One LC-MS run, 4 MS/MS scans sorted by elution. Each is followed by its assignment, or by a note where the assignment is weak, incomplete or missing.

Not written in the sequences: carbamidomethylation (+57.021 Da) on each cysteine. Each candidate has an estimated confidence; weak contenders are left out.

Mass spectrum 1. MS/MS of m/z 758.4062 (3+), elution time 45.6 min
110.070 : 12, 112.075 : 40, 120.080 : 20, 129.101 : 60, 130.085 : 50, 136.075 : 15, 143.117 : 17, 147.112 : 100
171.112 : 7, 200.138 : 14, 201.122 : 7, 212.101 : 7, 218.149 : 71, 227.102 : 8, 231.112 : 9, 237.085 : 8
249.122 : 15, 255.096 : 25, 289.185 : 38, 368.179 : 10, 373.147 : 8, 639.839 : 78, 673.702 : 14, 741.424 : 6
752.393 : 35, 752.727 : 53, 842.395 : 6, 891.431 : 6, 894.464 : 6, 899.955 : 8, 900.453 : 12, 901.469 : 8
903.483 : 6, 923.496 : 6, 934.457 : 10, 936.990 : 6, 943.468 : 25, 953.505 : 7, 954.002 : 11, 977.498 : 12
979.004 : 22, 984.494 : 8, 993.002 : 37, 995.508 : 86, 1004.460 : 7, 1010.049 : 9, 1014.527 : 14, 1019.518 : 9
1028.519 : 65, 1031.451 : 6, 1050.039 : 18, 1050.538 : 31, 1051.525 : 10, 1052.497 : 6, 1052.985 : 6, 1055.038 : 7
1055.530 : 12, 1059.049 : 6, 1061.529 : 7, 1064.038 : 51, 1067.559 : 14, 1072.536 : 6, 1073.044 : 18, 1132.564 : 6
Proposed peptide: (+42.01)-PDLTAALRDVRQQYESVAAK
Match confidence: very likely, 90%
Chemical formula: C98H161N29O33
Annotated peaks: 147.112: y1 | 218.149: y2 | 289.185: y3 | 639.839: y11++ | 953.505: y17++ | 1010.049: y18++ | 673.702: y18+++ | 1067.559: y19++ | 255.096: b2 | 368.179: b3 | 995.508: b9 | 899.955: b15++ | 943.468: b16++ | 993.002: b17++ | 1028.519: b18++ | 1064.038: b19++ | 129.101: y1-H2O | 130.085: y1-NH3 | 200.138: y2-H2O | 201.122: y2-NH3 | 894.464: y16-NH3++ | 1059.049: y19-NH3++ | 237.085: b2-H2O | 977.498: b9-H2O | 891.431: b15-NH3++ | 934.457: b16-H2O++ | 984.494: b17-NH3++ | 1019.518: b18-H2O++ | 1055.038: b19-H2O++ | 1055.530: b19-NH3++ | 112.075: a1 | 227.102: a2 | 752.393: precursor-H2O+++ | 752.727: precursor-NH3+++ | 143.117: int. VA-CO | 171.112: int. VA | 136.075: imm(Y) | 900.453: b15++ 13C | 954.002: y17++ 13C

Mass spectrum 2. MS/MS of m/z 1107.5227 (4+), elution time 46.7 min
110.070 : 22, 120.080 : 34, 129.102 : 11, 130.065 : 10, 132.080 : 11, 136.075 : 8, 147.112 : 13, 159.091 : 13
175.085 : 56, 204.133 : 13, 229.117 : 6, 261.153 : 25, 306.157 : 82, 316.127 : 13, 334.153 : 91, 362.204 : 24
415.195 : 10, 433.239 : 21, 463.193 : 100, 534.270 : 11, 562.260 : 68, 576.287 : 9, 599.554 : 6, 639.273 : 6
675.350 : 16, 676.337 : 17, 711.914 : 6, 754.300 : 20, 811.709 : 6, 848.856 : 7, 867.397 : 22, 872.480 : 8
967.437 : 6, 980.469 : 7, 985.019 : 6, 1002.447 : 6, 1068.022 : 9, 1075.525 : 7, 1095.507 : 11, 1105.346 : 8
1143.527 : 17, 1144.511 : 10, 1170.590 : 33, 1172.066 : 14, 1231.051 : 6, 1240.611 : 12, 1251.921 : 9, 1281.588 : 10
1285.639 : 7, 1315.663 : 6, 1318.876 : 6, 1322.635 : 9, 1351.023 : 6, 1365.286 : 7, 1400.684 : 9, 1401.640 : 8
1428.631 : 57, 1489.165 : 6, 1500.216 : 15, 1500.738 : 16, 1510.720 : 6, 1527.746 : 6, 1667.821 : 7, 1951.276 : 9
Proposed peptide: FWEVISDEHGIDPTGTYHGDSDLQLERIN(+0.98)VYYNEATGGK
Match confidence: toss-up, 50%
Not ruled out: FWEVISDEHGIDPTGTYHGDSDLQ(+0.98)LERINVYYNEATGGK [long shot, 25%]; FWEVISDEHGIDPTGTYHGDSDLQLERINVYYNEATGGK selected as M+1 [long shot, 10%]
Annotated peaks, taking the likeliest candidate: 147.112: y1 | 204.133: y2 | 261.153: y3 | 362.204: y4 | 433.239: y5 | 676.337: y7 | 1002.447: y9 | 985.019: y17++ | 1172.066: y21++ | 1240.611: y22++ | 1500.216: y27++ | 1095.507: y30+++ | 1365.286: y37+++ | 334.153: b2 | 463.193: b3 | 562.260: b4 | 675.350: b5 | 1143.527: b9 | 1428.631: b12 | 129.102: y1-H2O | 306.157: a2 | 534.270: a4 | 229.117: int. EV | 316.127: int. WE | 415.195: int. WEV | 110.070: imm(H) | 120.080: imm(F) | 136.075: imm(Y) | 159.091: imm(W)

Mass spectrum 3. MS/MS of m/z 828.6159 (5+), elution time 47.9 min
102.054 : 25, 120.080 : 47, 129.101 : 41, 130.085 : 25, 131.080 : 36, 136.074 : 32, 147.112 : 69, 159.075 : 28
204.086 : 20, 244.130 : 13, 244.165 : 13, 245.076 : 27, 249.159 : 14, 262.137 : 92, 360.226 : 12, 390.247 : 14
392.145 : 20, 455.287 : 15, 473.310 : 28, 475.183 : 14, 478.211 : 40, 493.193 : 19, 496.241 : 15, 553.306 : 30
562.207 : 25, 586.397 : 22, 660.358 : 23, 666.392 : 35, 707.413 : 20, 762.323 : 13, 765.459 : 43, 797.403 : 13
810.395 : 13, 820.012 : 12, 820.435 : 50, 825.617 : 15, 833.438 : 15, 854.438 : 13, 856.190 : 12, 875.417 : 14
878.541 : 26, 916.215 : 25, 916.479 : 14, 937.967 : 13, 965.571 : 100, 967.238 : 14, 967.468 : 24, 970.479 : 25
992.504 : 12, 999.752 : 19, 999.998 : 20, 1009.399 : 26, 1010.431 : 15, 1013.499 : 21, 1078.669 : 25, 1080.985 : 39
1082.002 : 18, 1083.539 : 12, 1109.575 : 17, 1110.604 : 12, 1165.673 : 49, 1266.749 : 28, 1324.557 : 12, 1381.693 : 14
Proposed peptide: SAVGNLALRVERAQREIDYIQYLREADECIESEDK
Match confidence: toss-up, 60%
Annotated peaks: 147.112: y1 | 262.137: y2 | 478.211: y4 | 1009.399: y8 | 1080.985: y17++ | 159.075: b2 | 660.358: b18+++ | 129.101: y1-H2O | 130.085: y1-NH3 | 244.130: y2-H2O | 131.080: a2 | 102.054: imm(E) | 136.074: imm(Y)

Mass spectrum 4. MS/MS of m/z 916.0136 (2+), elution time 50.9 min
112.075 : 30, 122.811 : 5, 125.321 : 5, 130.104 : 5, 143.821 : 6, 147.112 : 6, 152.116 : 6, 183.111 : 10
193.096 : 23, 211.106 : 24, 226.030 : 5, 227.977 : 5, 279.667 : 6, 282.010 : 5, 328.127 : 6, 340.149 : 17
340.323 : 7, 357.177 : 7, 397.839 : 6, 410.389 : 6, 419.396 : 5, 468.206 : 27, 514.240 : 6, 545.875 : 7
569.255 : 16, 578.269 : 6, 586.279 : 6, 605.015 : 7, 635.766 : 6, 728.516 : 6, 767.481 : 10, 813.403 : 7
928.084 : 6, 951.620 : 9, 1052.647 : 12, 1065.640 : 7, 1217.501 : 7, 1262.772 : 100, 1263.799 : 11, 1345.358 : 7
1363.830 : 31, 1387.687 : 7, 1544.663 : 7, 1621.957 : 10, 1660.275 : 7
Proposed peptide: (+42.01)-PAEQTPLTALHVASLIK
Match confidence: very likely, 90%
Chemical formula: C83H139N21O25
Annotated peaks: 147.112: y1 | 767.481: y7 | 1052.647: y10 | 1262.772: y12 | 1363.830: y13 | 211.106: b2 | 340.149: b3 | 468.206: b4 | 569.255: b5 | 193.096: b2-H2O | 112.075: a1 | 183.111: a2

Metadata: Source species: Homo sapiens. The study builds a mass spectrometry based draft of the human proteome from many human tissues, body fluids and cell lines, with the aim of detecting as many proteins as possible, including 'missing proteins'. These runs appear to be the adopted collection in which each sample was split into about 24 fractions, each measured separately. Digestion of the proteins employed trypsin. The technique used to fragment the peptides was HCD.